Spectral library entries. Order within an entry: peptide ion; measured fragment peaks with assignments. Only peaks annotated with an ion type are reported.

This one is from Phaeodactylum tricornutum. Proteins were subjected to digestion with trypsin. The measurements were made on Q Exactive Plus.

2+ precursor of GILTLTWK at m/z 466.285
74.060	4	immonium T
84.081	10	immonium K-NH3
86.097	100	immonium L/I
129.102	13	y(1)-H2O
130.086	7	y(1)-NH3
143.117	99	a(2)
147.112	14	y(1)
159.091	21	immonium W
171.112	20	b(2)
187.143	8	int(LT-CO)
197.127	3	int(LT-H2O)
215.139	11	int(LT)
260.138	4	int(TW-CO)
284.195	2	b(3)
288.132	5	int(TW)
315.180	4	y(2)-H2O
333.191	26	y(2)
429.269	3	int(LTLT)
434.238	15	y(3)
547.322	9	y(4)
630.358	1	y(5)-H2O
648.368	14	y(5)
743.439	4	y(6)-H2O
761.455	15	y(6)
Posterior probability: 0.99

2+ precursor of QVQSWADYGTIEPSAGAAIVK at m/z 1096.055
159.091	17	immonium W
198.087	9	int(QS-H2O)
200.139	27	a(2)
210.123	13	b(2)-H2O
211.107	12	b(2)-NH3
216.098	8	int(QS)
228.134	22	b(2)
246.180	12	y(2)
274.118	11	int(SW)
338.181	20	b(3)-H2O
339.166	39	b(3)-NH3
356.194	22	b(3)
359.265	9	y(3)
373.150	6	int(WAD)
402.177	8	int(QSW)
425.215	17	b(4)-H2O
426.196	17	b(4)-NH3
430.302	17	y(4)
443.223	13	b(4)
455.222	20	int(PSAGAA)
460.182	10	int(SWAD)
558.361	15	y(6)
611.293	8	b(5)-H2O
612.280	9	b(5)-NH3
629.396	7	y(7)
682.328	6	b(6)-H2O
683.323	8	b(6)-NH3
797.352	14	b(7)-H2O
813.481	100	y(9)
924.509	11	y(10)-H2O
942.526	41	y(10)
960.432	7	b(8)-H2O
1055.615	16	y(11)
1087.040	7	precursor-H2O^2
1156.651	10	y(12)
1213.680	45	y(13)
1360.621	7	b(12)-H2O
1376.742	23	y(14)
1491.765	26	y(15)
1562.800	27	y(16)
1748.880	11	y(17)
1835.901	9	y(18)
1836.914	11	y(18) 13C
Posterior probability: 0.99

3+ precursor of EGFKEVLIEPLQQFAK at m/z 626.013
129.102	87	y(1)-H2O
130.085	29	y(1)-NH3
147.112	35	y(1)
159.075	38	a(2)
187.070	46	b(2)
201.122	32	y(2)-NH3
218.148	16	y(2)
339.200	32	int(PLQ)
365.217	19	y(3)
416.238	52	y(7)^2
467.260	25	int(PLQQ)
493.273	22	y(4)
573.264	18	b(5)-H2O
604.299	27	y(5)-NH3
621.332	25	y(5)
672.333	23	b(6)-H2O
690.338	31	b(6)
734.412	26	y(6)
775.427	15	a(7)
785.414	45	b(7)-H2O
803.425	58	b(7)
831.467	100	y(7)
916.501	16	b(8)
942.494	22	y(8)-H2O
Posterior probability: 0.99